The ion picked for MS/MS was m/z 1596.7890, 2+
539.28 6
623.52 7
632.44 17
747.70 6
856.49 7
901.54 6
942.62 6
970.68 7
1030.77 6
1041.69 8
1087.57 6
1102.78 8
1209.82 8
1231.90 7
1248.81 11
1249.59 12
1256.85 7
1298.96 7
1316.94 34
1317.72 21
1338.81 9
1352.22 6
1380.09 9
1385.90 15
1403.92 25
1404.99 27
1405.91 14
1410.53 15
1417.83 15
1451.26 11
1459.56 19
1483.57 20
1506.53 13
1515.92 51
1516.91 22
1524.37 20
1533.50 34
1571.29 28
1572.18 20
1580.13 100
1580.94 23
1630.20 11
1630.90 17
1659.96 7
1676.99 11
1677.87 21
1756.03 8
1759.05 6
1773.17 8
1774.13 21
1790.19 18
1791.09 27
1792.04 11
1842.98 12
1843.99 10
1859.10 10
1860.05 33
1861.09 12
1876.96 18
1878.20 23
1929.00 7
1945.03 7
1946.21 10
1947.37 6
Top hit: NNGGGHLNHSLFWELLSPNSEEKGTVVEK
Estimated confidence: probable, 90%
Chemical formula: C140H214N40O46
Precursor error: -0.0 ppm
Residues whose order the peaks leave open: N1-H9, S10-F12, P18-V27, E28-K29
Explained peaks:
ion	m/z
y6 or b7-H2O	632.44
b8-NH3	747.70
b9	901.54
b10-H2O	970.68
y10-H2O	1087.57
b12-NH3	1231.90
b12	1248.81
y12-H2O	1298.96
y12	1316.94
y13-H2O	1385.90
y13	1403.92
y13+i	1404.99
b13-NH3	1417.83
b27^2	1459.56
y15	1630.20
b15-NH3	1659.96
b15	1676.99
y16	1759.05
b16	1790.19
b17-H2O	1859.10
b17-NH3	1860.05
b17-NH3+i	1861.09
b17	1876.96
y17	1945.03

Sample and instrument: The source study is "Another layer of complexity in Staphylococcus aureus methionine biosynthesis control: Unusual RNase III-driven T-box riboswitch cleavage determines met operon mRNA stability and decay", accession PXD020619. Sample origin: Staphylococcus aureus subsp. aureus str. Newman. Experimental condition: strain: Newman; material: cells; medium: chemically defined medium without methionine; treatment: methionine addition after methionine deprivation; dose: 10 mM methionine. The digestion used trypsin. Low-resolution MS/MS; allow 0.5 m/z on fragment masses.